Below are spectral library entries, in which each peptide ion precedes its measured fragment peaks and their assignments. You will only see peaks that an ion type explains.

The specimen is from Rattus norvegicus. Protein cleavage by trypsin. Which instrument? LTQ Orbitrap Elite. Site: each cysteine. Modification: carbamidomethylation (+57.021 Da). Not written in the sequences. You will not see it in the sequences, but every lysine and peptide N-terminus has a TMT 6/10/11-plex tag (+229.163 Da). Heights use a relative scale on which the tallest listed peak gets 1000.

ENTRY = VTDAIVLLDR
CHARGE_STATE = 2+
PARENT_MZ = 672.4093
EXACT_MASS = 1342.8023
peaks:
112.087 [49] immonium R-17
157.108 [27] y1-18
158.092 [93] y1-17
175.119 [1000] y1
199.180 [34] internal LL-28
213.159 [41] internal IV
227.175 [35] internal LL
230.170 [753] whole tag
273.120 [112] y2-17
284.196 [38] internal AIV
288.119 [42] internal TDA
290.146 [52] y2
301.244 [331] a1
329.239 [351] b1
386.203 [69] y3-17
401.203 [41] internal TDAI
403.231 [33] y3
430.286 [57] b2
499.288 [30] y4-17
516.313 [45] y4
545.313 [277] b3
588.354 [24] a4
615.382 [42] y5
616.350 [285] b4
663.402 [39] p-18^2
701.441 [44] a5
729.434 [398] b5
799.504 [314] y7
828.503 [293] b6
914.531 [60] y8
941.587 [131] b7
1015.577 [224] y9
1169.699 [83] b9
END
Assignment confidence: 0.99

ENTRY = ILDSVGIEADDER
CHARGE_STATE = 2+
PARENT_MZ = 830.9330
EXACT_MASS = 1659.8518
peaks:
102.055 [25] immonium E
112.087 [33] immonium R-17
158.092 [53] y1-17
175.119 [369] y1
230.170 [606] whole tag
244.129 [18] internal SVG
286.151 [23] y2-18
287.135 [54] y2-17
300.154 [18] internal GIE
302.098 [23] internal ADD
304.161 [1000] y2
315.259 [257] a1
343.254 [314] b1
402.161 [44] y3-17
419.189 [236] y3
431.142 [17] internal EADD
456.339 [114] b2
517.189 [28] y4-17
534.216 [23] y4
571.365 [362] b3
588.226 [20] y5-17
605.252 [117] y5
630.403 [16] a4
658.397 [187] b4
729.472 [57] a5
734.297 [43] y6
739.451 [16] b5-18
757.466 [108] b5
814.487 [255] b6
821.928 [30] p-18^2
899.575 [37] a7
904.400 [109] y8
927.572 [77] b7
1003.470 [53] y9
1056.615 [73] b8
1090.501 [370] y10
1127.649 [23] b9
1205.529 [109] y11
1242.685 [47] b10
1318.611 [171] y12
1357.706 [121] b11
END
Assignment confidence: 0.99

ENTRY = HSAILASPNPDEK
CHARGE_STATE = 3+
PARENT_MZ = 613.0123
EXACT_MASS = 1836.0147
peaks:
167.082 [195] internal SP-18
184.108 [107] internal PN-28
185.092 [124] internal SP
212.103 [462] internal PN
213.087 [91] internal PD
230.170 [713] whole tag
254.148 [88] b3-18^2
263.153 [130] b3^2
319.695 [208] b4^2
359.203 [291] y4^2
367.229 [179] b1
376.238 [180] b5^2
376.276 [500] y1
411.756 [81] b6^2
454.262 [185] b2
487.310 [96] y2-18
497.304 [68] a3
505.319 [470] y2
507.289 [63] b3-18
525.298 [752] b3
610.388 [230] a4
620.347 [337] y3
638.383 [974] b4
717.398 [1000] y4
751.467 [382] b5
822.504 [313] b6
831.441 [114] y5
891.524 [174] b7-18
909.537 [180] b7
928.495 [190] y6
1068.561 [277] y8-18
END
Assignment confidence: 0.99

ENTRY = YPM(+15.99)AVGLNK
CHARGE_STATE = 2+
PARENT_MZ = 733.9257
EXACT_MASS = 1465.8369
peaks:
230.170 [1000] whole tag
316.133 [28] internal PM(+15.99)A
365.239 [452] a1
376.276 [203] y1
393.234 [392] b1
415.203 [29] internal PM(+15.99)AV
462.293 [30] a2
473.292 [34] y2-17
490.288 [36] b2
490.318 [147] y2
573.325 [29] b3-64
603.403 [58] y3
644.364 [27] b4-64
660.424 [208] y4
701.927 [673] p-64^2
759.490 [65] y5
830.528 [89] y6
1010.620 [337] y8-64
1074.616 [59] y8
END
Assignment confidence: 0.99